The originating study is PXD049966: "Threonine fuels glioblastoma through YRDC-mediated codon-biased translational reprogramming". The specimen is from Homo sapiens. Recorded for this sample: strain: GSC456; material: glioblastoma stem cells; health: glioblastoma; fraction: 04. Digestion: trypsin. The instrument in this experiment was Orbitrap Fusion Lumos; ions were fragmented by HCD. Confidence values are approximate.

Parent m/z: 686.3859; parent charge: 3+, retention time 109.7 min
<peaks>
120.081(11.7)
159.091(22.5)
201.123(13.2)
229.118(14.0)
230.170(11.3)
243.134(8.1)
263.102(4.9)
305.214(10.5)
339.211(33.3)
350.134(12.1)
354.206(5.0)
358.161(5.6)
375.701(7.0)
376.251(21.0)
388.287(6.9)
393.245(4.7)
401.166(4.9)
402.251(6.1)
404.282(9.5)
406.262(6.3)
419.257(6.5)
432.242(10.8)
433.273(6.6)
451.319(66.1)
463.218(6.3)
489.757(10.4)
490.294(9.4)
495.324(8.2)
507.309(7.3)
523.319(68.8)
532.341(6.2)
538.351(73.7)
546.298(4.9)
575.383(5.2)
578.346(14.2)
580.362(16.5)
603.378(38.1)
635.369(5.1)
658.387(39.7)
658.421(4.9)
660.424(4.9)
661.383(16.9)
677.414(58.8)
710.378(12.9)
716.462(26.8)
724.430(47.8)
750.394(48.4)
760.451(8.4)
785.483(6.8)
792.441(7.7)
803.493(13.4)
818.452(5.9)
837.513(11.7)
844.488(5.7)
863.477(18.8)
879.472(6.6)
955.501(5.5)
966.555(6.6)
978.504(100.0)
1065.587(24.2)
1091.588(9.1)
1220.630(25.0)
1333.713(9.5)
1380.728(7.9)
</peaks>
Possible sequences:
  [+304.2071]-TTAGDIDIELWSK[+304.2071], probability 0.99
PTMs: a TMTpro tag on the N-terminus and a TMTpro tag on K13 | Formula: C80[13C]14H151N17[15N]4O29 | Mass error: +1.0 ppm | Cleavages seen: 12 of 12 | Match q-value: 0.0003 | Taxon: Homo sapiens | Precursor neutral mass: 2056.136 Da | Residues whose order the peaks leave open: none
Matched peaks:
* 978.504 = b7
* 538.351 = y2
* 451.319 = y1
* 750.394 = b5
* 724.430 = y3
* 1220.630 = b9
* 159.091 = imm W
* 863.477 = b6
* 578.346 = b3
* 229.118 = internal-DI
* 201.123 = internal-DI-CO
* 837.513 = y4
* 305.214 = intact tag
* 1333.713 = b10
* 1091.588 = b8
* 243.134 = internal-IE
* 507.309 = b2
* 966.555 = y5
* 419.257 = y4 2+
* 406.262 = b1
* 358.161 = internal-DIE
* 635.369 = b4
* 354.206 = y3-NH3 2+
* 401.166 = internal-GDID